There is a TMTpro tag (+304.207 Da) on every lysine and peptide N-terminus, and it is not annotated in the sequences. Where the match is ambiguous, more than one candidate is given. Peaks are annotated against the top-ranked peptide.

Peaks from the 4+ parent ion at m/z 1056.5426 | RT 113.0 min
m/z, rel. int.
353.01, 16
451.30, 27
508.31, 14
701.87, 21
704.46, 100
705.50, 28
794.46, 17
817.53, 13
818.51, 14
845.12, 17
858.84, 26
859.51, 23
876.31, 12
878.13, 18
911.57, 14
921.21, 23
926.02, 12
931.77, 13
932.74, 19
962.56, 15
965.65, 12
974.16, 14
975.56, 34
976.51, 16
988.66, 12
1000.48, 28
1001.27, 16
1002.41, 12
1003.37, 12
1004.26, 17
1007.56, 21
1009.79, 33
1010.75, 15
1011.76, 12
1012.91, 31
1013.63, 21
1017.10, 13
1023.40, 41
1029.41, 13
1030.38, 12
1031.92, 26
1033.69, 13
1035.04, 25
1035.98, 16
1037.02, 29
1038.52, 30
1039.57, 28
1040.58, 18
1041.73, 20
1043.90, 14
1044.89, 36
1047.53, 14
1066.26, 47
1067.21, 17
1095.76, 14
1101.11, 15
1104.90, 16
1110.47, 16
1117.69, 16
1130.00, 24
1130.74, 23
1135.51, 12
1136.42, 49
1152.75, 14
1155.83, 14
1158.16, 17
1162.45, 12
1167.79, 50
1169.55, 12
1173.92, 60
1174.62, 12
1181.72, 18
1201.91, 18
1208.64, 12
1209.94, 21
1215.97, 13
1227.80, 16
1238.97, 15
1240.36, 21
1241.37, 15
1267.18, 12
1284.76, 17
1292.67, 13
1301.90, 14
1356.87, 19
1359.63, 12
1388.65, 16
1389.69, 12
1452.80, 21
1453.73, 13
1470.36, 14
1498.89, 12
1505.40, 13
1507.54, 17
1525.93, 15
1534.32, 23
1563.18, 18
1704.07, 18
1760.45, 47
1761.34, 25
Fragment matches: 451.30 y1; 508.31 y2; 704.46 y4; 817.53 y5; 1155.83 y9; 1003.37 y17(2+); 794.46 b11(2+); 974.16 b14(2+); 1009.79 b15(2+); 1066.26 b16(2+); 1534.32 b25(2+); 1158.16 b18-H2O(2+) or y30(3+); 705.50 y4 isotope
Peptide call: EETSHIEELQSEETAISDFSTGENVGPLALPVGK via the M+1 peak
Est. probability: 0.30
Lower-ranked matches: EETSHIEELQ(deam)SEETAISDFSTGENVGPLALPVGK (0.20); EETSHIEELQSEETAISDFSTGEN(deam)VGPLALPVGK (0.15)

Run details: Species: Homo sapiens. HEK293T cells were subjected to Torin1 treatment or withdrawal of single amino acids, and newly synthesized proteins were labelled with azidohomoalanine, enriched on streptavidin and quantified by TMTpro 16plex. Recorded for this sample: strain: HEK293T; material: cultured cells; extract: AHA-labelled newly synthesized proteins, streptavidin enrichment. Protease: trypsin. MS instrument: Orbitrap Fusion Lumos | fragmentation: CID. Fragment m/z values are accurate only to about 0.5.